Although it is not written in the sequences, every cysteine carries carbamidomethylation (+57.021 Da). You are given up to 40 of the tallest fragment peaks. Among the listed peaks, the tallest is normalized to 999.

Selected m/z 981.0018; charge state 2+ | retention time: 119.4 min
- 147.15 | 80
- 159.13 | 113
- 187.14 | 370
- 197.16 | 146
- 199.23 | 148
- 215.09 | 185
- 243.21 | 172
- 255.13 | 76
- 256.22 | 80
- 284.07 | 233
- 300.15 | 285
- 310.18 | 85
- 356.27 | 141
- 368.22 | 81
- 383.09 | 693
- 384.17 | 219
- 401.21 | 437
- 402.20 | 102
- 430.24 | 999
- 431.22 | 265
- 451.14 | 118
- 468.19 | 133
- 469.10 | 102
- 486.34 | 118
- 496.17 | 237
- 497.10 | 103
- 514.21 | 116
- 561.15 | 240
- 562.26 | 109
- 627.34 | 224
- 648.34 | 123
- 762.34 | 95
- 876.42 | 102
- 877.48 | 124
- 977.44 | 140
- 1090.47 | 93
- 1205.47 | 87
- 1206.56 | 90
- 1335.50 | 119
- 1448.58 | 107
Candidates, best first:
#1 GELTIIEDLTDLSMPWK: 99%
Elemental formula: C88H141N19O29S; Theoretical neutral mass: 1959.9863 Da; Precursor mass error: +1.4 ppm; Bonds covered: 13 of 16; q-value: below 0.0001; Species: Salmonella phage; Neutral mass: 1959.989 Da; Order taken from the database: G1-E2, D11-L12, P15-W16
Fragment ions:
- 147.15 | 80 = y1+
- 159.13 | 113 = Imm-W
- 187.14 | 370 = b2+
- 197.16 | 146 = ?
- 199.23 | 148 = ?
- 215.09 | 185 = ?
- 243.21 | 172 = ?
- 255.13 | 76 = ?
- 256.22 | 80 = ?
- 284.07 | 233 = ?
- 300.15 | 285 = b3+
- 310.18 | 85 = ?
- 356.27 | 141 = ?
- 368.22 | 81 = ?
- 383.09 | 693 = b4-H2O+
- 384.17 | 219 = b4-H2O+ isotope
- 401.21 | 437 = b4+
- 402.20 | 102 = b4+ isotope
- 430.24 | 999 = y3+
- 431.22 | 265 = y3+ isotope
- 451.14 | 118 = ?
- 468.19 | 133 = ?
- 469.10 | 102 = ?
- 486.34 | 118 = a5+
- 496.17 | 237 = b5-H2O+
- 497.10 | 103 = b5-H2O+ isotope
- 514.21 | 116 = b5+
- 561.15 | 240 = y4+
- 562.26 | 109 = y4+ isotope
- 627.34 | 224 = b6+
- 648.34 | 123 = y5+
- 762.34 | 95 = ?
- 876.42 | 102 = y7+
- 877.48 | 124 = ?
- 977.44 | 140 = y8+
- 1090.47 | 93 = y9+
- 1205.47 | 87 = y10+
- 1206.56 | 90 = ?
- 1335.50 | 119 = ?
- 1448.58 | 107 = ?

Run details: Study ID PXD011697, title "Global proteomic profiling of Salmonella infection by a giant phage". The sample was taken from Salmonella phage SPN3US. Sample conditions: material: cells; medium: M9CA medium with glucose. The enzyme used for digestion was trypsin. Mass spectrometer: Orbitrap Fusion Lumos. Low-resolution MS/MS; allow 0.5 m/z on fragment masses.